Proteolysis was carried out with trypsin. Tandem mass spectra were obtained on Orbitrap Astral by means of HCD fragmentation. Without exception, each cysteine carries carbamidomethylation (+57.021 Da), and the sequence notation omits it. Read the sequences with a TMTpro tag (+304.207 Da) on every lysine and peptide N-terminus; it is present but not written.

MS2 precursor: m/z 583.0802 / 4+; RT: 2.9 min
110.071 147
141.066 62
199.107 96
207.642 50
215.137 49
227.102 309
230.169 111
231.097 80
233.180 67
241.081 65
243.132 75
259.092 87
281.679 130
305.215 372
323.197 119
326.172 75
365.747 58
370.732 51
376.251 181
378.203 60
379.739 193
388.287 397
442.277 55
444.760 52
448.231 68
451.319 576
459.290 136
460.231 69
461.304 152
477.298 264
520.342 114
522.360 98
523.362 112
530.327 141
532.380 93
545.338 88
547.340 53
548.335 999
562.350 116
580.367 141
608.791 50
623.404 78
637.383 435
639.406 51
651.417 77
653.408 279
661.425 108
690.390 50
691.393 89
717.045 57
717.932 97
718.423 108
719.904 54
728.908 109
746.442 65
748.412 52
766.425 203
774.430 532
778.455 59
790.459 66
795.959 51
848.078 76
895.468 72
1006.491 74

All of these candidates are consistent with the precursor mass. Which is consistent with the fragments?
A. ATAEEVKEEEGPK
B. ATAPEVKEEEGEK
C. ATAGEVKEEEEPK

Candidate B. Ion types: b and y; matched: 4 for A, 11 for B and 4 for C.

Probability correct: 0.99
Annotated peaks: [(199.107, "int(PE-CO)"), (227.102, "int(PE)"), (231.097, "int(EE-CO)"), (241.081, "int(EE-H2O)"), (259.092, "int(EE)"), (281.679, "y2-H2O++"), (305.215, "intact tag"), (326.172, "int(PEV)"), (376.251, "b1"), (451.319, "y1"), (459.290, "b2-H2O"), (477.298, "b2"), (520.342, "a3"), (530.327, "b3-H2O"), (532.380, "int(VK)"), (548.335, "b3"), (562.350, "y2-H2O"), (580.367, "y2"), (637.383, "y3"), (653.408, "b7++"), (691.393, "int(KEE)"), (719.904, "y7-H2O++"), (728.908, "y7++"), (748.412, "y4-H2O"), (766.425, "y4"), (774.430, "b5"), (790.459, "int(EVKE)"), (895.468, "y5"), (1006.491, "y6-H2O")]